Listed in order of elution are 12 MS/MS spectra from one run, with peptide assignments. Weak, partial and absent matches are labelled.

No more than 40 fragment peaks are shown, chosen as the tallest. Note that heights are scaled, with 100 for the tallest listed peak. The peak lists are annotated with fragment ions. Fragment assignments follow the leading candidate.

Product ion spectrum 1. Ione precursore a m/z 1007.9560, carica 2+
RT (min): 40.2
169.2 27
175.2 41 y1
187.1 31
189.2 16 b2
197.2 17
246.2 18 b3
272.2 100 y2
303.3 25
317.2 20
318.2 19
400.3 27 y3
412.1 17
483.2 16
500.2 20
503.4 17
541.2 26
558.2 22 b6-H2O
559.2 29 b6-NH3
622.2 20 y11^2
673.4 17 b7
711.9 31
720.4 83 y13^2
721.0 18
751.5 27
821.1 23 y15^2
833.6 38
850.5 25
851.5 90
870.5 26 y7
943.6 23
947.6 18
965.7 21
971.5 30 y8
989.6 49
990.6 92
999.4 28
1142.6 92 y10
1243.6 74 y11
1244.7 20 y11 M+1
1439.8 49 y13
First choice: GMGESNPVTGNTC(cam)D(-h2o)NVKPR (moderate); or GMGESNPVTGNT(-h2o)C(cam)DNVKPR (very weak)
The site of the modification is ambiguous.

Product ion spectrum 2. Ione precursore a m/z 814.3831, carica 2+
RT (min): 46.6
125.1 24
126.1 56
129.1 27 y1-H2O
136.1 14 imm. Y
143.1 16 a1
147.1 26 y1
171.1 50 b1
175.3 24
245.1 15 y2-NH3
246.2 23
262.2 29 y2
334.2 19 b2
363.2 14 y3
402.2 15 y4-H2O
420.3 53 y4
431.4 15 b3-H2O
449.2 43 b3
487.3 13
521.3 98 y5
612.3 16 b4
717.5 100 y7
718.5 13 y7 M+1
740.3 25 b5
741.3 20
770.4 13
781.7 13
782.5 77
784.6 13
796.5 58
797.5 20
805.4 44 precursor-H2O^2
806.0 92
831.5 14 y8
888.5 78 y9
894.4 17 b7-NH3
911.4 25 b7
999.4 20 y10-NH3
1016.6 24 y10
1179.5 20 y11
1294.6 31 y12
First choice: (ac)-KYDYQGNPVTGTDK (strong)
Explained intensity: 66%

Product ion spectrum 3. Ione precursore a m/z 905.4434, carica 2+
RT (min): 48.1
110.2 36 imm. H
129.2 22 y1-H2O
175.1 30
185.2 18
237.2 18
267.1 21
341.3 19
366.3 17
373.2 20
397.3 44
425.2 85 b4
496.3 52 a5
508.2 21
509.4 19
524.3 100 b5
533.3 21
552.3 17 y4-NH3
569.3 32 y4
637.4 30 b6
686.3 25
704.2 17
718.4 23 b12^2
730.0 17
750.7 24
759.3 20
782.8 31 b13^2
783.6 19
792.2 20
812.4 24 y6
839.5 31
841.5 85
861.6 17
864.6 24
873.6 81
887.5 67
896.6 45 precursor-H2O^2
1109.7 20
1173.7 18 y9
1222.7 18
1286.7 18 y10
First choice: SAEHVLTM(ox)LNEH(cam)EVK (moderate)

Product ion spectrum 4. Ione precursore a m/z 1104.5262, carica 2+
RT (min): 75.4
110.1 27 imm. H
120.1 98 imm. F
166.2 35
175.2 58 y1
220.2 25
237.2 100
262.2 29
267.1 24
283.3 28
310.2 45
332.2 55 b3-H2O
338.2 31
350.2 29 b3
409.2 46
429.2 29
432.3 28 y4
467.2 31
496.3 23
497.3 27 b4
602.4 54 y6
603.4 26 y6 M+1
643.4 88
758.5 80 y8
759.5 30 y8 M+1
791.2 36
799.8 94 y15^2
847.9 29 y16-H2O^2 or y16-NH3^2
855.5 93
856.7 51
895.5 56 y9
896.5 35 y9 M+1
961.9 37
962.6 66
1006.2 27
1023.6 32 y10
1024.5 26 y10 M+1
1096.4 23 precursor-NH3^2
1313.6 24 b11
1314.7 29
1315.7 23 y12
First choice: N(deam)SFFNPANYEQHGVGLASVR (strong)
Explained intensity: 49%

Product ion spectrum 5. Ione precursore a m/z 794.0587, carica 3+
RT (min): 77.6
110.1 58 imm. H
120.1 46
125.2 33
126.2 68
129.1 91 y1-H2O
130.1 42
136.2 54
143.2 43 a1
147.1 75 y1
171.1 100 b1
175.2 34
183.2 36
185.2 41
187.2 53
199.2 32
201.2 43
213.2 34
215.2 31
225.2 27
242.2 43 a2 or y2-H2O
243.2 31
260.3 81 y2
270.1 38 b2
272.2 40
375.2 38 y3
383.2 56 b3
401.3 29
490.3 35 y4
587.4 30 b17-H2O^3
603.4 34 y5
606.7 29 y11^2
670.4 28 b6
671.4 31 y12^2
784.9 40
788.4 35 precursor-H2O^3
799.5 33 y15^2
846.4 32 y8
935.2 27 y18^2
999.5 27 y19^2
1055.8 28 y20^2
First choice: (ac)-KVLESAIANAEHNDGADIDDLK (strong)
Explained intensity: 58%

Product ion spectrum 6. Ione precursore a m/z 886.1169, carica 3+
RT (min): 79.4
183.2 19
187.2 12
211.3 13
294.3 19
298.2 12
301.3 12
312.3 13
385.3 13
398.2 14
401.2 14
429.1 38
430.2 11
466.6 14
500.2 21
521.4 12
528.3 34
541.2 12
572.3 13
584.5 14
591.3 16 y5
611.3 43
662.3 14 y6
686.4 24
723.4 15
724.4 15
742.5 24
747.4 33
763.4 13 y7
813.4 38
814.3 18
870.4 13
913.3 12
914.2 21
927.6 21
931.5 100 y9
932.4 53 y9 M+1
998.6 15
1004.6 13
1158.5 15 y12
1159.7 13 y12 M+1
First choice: (fo)-TNGEVTLAGGATSPLTGGLPATATEDVK (weak)

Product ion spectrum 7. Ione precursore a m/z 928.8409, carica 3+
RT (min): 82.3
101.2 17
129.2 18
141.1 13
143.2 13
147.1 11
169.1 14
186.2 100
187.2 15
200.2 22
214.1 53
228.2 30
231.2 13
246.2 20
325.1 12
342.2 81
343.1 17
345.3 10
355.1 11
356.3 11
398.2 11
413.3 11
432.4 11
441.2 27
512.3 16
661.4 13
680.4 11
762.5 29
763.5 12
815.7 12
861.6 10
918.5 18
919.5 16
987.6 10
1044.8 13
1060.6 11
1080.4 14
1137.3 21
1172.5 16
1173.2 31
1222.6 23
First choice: none found

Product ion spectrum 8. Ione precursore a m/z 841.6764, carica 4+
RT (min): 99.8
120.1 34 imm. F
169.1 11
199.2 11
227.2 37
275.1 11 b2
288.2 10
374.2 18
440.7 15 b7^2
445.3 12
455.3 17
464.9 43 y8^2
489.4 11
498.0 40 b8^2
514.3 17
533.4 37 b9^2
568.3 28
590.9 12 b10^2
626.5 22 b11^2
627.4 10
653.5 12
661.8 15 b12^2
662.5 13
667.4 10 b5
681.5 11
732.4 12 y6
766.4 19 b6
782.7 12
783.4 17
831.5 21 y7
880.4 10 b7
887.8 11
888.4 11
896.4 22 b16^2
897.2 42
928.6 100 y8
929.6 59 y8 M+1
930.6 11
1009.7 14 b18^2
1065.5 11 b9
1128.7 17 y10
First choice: HHQTYVNNAN(deam)AALENLPEFASLPVEELITK (moderate); or HHQTYVNN(deam)ANAALENLPEFASLPVEELITK (very weak)
The site of the modification is ambiguous.

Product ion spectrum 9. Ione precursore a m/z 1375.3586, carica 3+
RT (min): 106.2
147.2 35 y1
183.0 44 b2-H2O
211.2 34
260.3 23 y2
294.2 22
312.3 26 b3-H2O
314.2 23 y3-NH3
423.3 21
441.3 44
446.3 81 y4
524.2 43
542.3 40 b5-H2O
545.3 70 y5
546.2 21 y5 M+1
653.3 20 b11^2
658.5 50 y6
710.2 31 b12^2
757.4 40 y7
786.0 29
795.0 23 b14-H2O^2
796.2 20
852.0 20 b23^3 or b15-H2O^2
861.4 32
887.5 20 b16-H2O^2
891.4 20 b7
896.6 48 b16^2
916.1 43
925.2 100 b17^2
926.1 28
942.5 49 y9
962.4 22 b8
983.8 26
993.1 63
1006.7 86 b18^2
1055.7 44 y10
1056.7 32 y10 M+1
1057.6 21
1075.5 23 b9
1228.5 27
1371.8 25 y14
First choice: ISEETH(cam)HALTELSTNAGYPITETLSGSGDLGQVLVDAIK (very weak); or ISEETHH(cam)ALTELSTNAGYPITETLSGSGDLGQVLVDAIK (very weak)
The site of the modification is ambiguous.

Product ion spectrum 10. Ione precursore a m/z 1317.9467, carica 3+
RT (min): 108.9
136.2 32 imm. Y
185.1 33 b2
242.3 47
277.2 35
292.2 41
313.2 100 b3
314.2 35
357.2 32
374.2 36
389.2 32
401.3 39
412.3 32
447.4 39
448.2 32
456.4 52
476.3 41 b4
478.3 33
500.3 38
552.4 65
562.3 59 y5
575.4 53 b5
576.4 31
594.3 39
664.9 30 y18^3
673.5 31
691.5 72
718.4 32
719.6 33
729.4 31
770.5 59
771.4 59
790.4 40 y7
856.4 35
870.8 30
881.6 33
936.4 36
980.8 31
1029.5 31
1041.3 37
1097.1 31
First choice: ALQYVFEAGVPVFGVC(cam)YGMQTMAM(ox)QLGGHVEGSNER isolated at M+3 (very weak); or ALQYVFEAGVPVFGVC(cam)YGMQTM(ox)AMQLGGHVEGSNER isolated at M+3 (very weak); or ALQYVFEAGVPVFGVC(cam)YGM(ox)QTMAMQLGGHVEGSNER isolated at M+3 (very weak)
The site of the modification is ambiguous.

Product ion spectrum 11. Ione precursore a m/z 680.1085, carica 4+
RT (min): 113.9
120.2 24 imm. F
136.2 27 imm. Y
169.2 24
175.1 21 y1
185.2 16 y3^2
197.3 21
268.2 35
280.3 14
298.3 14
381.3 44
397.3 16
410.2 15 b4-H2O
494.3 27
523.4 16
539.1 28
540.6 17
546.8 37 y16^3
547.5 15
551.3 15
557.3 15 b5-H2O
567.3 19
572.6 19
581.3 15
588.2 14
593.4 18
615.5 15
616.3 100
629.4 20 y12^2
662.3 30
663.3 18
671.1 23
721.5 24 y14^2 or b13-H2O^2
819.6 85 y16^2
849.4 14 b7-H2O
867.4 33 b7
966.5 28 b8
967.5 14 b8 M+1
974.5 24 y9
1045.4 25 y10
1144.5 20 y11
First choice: EGLQFYEVIPVALIVAGTQM(ox)ATGHR isolated at M+1 (strong)
Explained intensity: 44%

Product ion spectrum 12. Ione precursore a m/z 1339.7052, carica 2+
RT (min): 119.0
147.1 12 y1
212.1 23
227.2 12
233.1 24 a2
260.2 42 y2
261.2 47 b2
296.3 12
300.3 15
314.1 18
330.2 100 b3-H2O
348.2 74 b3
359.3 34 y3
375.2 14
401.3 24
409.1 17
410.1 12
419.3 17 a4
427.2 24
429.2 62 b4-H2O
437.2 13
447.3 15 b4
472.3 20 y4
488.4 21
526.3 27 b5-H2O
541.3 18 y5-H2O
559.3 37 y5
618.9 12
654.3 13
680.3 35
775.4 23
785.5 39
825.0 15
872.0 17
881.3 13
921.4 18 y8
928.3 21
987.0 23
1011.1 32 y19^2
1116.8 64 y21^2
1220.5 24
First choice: LFSVPNPGAAEDFLSVINPESLVIK + a sodium ion in place of a proton (+21.982 Da) (site open) (weak)

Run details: Recorded for this sample: organism: Salmonella enterica serovar Typhimurium; material: cells; medium: M9CA medium with glucose. Peptides were generated by digestion with trypsin. The mass spectrometer was Orbitrap Fusion Lumos. Low-resolution MS/MS; allow 0.5 m/z on fragment masses.